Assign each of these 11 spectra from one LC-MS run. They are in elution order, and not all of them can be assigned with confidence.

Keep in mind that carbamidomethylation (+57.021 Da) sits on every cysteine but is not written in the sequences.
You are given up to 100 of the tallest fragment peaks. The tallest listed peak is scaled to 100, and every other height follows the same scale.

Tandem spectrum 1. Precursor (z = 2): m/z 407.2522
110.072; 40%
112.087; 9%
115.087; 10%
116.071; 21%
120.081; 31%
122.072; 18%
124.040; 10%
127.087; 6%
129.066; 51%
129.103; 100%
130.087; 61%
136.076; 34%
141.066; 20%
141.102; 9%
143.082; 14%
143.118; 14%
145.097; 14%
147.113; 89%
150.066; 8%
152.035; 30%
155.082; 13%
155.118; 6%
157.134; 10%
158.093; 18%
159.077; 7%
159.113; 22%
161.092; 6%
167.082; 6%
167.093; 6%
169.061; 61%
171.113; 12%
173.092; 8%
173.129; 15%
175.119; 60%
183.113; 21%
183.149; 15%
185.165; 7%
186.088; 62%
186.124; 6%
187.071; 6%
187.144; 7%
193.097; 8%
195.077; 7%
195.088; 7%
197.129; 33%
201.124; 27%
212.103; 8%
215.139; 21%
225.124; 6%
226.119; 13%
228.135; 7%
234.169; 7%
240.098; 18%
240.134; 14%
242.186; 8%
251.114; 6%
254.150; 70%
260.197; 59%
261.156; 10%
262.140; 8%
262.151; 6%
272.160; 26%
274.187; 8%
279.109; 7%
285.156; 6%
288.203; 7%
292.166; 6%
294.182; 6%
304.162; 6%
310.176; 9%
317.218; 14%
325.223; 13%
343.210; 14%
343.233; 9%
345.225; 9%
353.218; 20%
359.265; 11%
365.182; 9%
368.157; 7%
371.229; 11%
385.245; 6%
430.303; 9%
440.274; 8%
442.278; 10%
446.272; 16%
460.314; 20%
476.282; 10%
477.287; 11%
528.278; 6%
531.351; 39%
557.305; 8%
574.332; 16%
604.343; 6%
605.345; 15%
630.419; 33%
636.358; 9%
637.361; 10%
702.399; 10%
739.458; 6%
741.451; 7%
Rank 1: no reliable match

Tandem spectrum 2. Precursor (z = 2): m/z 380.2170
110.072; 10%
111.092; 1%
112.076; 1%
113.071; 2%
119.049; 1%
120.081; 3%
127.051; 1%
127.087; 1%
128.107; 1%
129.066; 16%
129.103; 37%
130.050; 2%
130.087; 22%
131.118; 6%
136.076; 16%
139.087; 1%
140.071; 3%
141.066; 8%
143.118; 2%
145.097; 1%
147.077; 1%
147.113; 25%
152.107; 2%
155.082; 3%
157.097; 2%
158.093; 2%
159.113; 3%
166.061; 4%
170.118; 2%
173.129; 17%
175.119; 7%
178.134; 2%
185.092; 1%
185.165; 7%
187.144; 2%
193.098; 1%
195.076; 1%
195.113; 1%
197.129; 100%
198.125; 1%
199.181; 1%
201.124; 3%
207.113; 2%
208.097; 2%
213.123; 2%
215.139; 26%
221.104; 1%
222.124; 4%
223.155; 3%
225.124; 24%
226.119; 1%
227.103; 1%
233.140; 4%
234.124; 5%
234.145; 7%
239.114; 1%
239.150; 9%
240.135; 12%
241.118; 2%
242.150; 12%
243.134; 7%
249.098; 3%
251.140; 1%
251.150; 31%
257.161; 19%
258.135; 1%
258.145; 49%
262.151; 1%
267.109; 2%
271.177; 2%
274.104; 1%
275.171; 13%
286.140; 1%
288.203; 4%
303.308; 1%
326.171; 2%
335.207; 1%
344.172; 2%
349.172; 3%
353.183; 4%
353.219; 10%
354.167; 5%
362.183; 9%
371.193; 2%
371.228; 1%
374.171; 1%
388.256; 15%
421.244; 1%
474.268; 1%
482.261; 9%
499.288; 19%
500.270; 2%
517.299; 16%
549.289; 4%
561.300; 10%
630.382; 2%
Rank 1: ELEALGK, 55% / EIEAIGK, 5%
The I/L forms fit the peaks equally well.
Fragment ions under the best match: 129.10 (y1-H2O), 130.09 (y1-NH3), 147.11 (y1), 215.14 (a2), 225.12 (b2-H2O), 242.15 (internal ALG), 243.13 (b2), 354.17 (b3-H2O), 371.19 (internal EALG), 371.23 (y4-NH3), 388.26 (y4), 499.29 (y5-H2O), 500.27 (y5-NH3), 517.30 (y5), 630.38 (y6)

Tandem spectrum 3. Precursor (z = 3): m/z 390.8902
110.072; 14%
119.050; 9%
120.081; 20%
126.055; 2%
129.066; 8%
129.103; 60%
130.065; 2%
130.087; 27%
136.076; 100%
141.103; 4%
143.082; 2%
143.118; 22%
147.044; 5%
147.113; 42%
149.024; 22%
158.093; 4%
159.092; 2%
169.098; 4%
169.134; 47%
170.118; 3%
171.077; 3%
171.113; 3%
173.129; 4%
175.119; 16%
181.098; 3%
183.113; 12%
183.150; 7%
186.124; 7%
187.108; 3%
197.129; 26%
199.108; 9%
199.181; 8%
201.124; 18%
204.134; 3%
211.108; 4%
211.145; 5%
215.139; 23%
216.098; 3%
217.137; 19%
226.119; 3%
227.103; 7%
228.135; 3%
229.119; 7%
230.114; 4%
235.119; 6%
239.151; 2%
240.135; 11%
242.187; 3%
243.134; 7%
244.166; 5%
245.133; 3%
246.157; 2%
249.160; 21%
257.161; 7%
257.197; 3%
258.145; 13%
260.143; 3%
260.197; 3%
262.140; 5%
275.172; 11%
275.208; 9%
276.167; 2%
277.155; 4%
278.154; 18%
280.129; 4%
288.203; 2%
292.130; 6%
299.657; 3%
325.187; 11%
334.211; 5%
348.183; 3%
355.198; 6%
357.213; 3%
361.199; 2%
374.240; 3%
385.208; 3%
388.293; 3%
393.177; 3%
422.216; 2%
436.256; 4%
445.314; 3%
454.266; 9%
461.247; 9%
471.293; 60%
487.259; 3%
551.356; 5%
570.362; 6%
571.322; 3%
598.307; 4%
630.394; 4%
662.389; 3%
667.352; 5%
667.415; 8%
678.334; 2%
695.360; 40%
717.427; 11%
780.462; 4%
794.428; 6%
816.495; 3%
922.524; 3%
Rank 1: YLNTQYIKK, 90%
Modifications: none; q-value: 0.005; Order taken from the database: Y1-L2, T4-Q5
Fragment ions: 129.10 (y1-H2O), 130.09 (y1-NH3), 136.08 (imm(Y)), 147.11 (y1), 249.16 (a2), 257.20 (y2-H2O), 275.21 (y2), 277.16 (b2), 388.29 (y3), 393.18 (internal TQY), 551.36 (y4), 662.39 (y5-NH3), 780.46 (y6)
Likely also present: AVEIPEKVPHSQAR (4+, m/z 390.97): 171.11 (b2), 175.12 (y1), 246.16 (y2), 461.25 (y4), 598.31 (y5), 695.36 (y6), 794.43 (y7), 922.52 (y8)

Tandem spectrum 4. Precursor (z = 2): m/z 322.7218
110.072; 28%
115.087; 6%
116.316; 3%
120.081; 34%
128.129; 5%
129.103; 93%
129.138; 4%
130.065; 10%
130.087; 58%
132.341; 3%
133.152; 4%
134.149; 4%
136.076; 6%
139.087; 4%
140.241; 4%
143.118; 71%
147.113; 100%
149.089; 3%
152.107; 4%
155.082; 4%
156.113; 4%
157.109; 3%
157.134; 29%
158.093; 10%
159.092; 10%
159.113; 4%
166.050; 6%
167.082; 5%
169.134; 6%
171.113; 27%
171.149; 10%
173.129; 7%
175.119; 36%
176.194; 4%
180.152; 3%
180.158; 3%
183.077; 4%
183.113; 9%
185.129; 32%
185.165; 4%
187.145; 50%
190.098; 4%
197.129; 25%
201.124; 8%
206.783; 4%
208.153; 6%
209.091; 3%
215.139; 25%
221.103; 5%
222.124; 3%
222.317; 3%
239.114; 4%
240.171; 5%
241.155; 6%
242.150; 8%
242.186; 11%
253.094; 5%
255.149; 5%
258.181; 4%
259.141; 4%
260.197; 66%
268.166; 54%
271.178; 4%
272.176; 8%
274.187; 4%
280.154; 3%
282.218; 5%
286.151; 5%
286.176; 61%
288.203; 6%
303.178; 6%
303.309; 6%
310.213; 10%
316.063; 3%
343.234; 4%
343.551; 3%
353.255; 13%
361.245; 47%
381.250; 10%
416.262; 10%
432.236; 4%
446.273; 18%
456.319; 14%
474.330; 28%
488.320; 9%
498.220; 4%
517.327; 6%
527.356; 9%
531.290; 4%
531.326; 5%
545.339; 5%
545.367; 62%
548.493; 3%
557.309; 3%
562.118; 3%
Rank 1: unassigned

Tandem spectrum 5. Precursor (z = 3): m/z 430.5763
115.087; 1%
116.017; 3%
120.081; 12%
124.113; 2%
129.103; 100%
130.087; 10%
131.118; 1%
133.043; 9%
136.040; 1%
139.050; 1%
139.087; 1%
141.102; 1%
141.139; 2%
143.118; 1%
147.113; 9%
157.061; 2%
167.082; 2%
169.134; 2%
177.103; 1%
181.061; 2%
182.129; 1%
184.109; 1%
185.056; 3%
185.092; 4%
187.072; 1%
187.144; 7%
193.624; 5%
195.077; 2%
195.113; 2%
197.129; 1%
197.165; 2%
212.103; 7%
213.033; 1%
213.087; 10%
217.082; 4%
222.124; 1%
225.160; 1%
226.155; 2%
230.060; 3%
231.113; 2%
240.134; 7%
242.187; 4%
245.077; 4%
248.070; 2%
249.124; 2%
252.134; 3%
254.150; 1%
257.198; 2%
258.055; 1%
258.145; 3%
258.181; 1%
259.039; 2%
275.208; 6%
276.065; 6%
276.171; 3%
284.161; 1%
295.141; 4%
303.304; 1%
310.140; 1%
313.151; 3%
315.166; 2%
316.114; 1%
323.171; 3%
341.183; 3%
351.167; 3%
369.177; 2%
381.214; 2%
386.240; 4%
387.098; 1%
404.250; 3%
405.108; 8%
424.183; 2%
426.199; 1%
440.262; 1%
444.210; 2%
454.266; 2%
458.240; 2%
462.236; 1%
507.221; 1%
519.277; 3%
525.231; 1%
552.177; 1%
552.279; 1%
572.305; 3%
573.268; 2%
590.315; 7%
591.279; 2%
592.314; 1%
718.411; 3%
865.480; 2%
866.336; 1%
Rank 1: unidentified

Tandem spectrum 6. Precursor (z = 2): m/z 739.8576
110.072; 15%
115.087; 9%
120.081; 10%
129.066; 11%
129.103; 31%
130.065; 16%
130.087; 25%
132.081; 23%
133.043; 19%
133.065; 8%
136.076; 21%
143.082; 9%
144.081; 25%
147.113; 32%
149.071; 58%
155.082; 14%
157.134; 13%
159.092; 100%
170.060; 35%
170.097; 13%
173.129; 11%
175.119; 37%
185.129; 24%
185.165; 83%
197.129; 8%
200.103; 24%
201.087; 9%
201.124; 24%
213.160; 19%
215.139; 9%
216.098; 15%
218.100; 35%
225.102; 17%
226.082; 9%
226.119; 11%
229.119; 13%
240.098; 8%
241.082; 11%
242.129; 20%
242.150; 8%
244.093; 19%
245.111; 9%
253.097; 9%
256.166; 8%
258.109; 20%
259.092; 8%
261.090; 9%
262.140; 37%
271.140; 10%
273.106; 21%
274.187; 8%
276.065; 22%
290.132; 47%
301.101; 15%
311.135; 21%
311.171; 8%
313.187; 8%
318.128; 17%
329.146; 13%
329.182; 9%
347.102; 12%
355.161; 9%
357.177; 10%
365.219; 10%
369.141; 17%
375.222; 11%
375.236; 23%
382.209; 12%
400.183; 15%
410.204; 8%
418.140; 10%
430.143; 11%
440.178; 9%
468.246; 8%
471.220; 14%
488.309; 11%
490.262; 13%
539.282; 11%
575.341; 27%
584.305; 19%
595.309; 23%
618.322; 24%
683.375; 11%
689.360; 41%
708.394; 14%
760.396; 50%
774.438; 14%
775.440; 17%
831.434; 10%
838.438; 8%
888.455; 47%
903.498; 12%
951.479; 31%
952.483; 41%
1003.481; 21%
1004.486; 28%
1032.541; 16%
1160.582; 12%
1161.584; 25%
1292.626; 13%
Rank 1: WMEEQAQSLIDK isolated at M+1, 90%
Modifications: none; Order taken from the database: W1-M2, E3-Q5, A6-Q7
Fragment ions: 129.10 (y1-H2O), 130.09 (y1-NH3), 147.11 (y1), 159.09 (imm(W)), 245.11 (y2-NH3), 262.14 (y2), 290.13 (a2), 318.13 (b2), 375.22 (y3), 488.31 (y4), 575.34 (y5), 774.44 (y7), 775.44 (y7 13C), 1160.58 (y10), 1161.58 (y10 13C)
Likely also present: LAAEGAAVAACDLDGAAAQDTVR (3+, m/z 739.36): 175.12 (y1), 185.13 (b2), 256.17 (b3), 274.19 (y2), 375.24 (y3), 490.26 (y4), 584.31 (b7), 618.32 (y5), 683.38 (b8), 689.36 (y6), 760.40 (y7), 831.43 (y8), 888.46 (y9), 1003.48 (y10)

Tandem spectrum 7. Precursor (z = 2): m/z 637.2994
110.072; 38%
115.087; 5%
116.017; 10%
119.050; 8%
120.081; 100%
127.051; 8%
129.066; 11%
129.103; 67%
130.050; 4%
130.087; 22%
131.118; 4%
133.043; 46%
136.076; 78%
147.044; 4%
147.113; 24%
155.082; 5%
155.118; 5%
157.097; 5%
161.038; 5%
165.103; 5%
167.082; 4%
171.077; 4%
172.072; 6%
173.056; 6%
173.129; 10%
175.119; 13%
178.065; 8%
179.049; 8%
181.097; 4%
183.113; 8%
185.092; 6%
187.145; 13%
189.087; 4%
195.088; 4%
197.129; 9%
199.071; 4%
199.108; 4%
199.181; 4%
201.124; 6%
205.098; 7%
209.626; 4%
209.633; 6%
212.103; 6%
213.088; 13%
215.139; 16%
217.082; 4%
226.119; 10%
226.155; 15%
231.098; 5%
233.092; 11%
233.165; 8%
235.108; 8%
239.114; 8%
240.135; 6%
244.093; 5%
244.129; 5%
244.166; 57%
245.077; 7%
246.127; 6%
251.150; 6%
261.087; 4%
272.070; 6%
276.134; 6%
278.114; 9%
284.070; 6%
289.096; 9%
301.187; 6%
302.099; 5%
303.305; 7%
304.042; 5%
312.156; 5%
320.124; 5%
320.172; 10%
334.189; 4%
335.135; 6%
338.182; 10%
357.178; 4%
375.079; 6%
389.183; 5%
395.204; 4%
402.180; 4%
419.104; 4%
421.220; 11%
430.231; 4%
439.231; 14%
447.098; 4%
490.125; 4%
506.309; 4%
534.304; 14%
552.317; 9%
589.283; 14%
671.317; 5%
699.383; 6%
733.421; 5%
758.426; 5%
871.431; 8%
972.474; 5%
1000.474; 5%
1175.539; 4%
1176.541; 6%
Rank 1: no confident match

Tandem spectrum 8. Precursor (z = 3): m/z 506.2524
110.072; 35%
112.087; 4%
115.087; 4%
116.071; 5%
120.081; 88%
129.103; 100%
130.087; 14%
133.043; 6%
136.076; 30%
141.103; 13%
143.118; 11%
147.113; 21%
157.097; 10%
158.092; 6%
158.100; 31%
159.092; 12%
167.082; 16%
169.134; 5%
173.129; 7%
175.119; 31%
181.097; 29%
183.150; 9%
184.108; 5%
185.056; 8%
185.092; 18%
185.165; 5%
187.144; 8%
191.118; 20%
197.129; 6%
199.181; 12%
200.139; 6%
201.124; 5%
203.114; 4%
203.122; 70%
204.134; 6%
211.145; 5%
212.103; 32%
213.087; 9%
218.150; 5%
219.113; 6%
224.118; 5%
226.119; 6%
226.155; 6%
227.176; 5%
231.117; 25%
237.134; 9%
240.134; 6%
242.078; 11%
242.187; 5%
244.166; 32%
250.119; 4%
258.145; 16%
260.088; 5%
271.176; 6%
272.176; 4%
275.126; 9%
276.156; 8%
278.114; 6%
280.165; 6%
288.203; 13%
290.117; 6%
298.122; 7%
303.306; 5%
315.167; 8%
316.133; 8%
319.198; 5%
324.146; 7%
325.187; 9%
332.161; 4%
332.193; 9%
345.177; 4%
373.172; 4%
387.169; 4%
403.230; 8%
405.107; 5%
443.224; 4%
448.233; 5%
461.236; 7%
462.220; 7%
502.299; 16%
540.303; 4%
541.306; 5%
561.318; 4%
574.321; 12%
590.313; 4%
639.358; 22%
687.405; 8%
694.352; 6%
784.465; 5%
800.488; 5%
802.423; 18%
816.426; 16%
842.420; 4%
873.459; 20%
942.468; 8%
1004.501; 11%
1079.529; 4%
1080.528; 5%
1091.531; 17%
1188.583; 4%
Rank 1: no reliable match

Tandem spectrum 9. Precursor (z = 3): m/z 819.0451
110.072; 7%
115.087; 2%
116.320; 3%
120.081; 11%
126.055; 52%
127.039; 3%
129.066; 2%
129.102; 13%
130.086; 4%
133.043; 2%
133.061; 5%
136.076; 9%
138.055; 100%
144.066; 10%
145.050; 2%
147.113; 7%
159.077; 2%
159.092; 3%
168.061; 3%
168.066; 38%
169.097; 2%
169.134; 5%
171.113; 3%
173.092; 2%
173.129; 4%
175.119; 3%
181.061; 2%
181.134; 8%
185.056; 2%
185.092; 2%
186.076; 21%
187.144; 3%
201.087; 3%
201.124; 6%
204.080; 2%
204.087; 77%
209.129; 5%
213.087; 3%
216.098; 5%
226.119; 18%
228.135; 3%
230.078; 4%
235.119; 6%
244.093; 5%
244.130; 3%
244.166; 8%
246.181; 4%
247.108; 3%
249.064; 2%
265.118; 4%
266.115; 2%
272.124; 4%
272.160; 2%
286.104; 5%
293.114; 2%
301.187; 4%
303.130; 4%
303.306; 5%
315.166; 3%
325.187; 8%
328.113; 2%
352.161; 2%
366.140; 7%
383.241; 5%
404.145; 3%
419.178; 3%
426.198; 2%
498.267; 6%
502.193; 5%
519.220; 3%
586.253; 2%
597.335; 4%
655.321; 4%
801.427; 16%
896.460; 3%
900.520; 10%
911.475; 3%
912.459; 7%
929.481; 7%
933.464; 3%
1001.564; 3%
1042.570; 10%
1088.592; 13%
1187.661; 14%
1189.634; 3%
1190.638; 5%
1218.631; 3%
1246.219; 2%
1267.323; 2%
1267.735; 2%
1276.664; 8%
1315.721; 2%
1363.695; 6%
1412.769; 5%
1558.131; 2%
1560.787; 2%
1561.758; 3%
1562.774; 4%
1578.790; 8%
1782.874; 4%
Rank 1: no reliable match

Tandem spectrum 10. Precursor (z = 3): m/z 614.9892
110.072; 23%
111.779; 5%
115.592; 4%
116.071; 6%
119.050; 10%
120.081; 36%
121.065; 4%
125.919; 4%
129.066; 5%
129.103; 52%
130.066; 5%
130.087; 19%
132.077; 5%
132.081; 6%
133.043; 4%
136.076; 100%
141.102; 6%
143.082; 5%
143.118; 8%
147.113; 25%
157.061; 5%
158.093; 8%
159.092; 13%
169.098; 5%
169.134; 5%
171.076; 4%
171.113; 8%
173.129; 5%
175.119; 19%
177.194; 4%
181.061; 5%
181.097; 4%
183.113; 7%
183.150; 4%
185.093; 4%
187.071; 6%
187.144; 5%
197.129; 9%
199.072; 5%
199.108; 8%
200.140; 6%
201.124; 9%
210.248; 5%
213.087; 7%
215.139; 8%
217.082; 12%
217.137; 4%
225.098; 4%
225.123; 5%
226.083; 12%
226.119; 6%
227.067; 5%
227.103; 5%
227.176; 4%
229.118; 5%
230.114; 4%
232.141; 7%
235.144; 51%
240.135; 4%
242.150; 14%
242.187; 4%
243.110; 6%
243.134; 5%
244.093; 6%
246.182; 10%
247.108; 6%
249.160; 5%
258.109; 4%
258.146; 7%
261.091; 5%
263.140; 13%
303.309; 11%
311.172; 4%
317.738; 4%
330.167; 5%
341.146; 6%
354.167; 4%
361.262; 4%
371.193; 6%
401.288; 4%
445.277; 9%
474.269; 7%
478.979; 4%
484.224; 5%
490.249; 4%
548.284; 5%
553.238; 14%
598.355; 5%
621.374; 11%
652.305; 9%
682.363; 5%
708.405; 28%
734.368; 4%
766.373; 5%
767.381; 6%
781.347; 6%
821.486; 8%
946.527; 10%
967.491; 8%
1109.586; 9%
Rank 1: YVAADTLYSQIKEDVK, 70%
Fragment ions: 129.10 (y1-H2O), 130.09 (y1-NH3), 136.08 (imm(Y)), 147.11 (y1), 235.14 (a2), 242.15 (internal VAA), 246.18 (y2), 258.11 (internal AAD), 263.14 (b2), 330.17 (internal DTL), 490.25 (y4), 734.37 (b7), 946.53 (y8), 1109.59 (y9)

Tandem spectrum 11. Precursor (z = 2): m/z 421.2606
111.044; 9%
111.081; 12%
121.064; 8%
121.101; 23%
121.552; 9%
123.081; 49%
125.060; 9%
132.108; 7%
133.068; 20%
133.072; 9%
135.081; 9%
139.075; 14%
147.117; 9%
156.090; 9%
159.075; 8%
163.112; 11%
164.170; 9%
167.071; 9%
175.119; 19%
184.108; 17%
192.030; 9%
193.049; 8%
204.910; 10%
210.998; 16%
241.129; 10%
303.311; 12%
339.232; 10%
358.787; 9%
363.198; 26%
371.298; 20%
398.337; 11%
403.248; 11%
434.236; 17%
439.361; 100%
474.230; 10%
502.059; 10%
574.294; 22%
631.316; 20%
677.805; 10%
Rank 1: no confident match

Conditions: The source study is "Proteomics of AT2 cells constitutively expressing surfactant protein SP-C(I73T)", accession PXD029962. Origin (species): Mus musculus. Sample conditions: strain: C57BL/6J; material: isolated lung alveolar type 2 cells; genotype: Sftpc I73T knock-in (I73T/CreERT). The protease here was trypsin. Instrument = Q Exactive HF; fragmentation = HCD.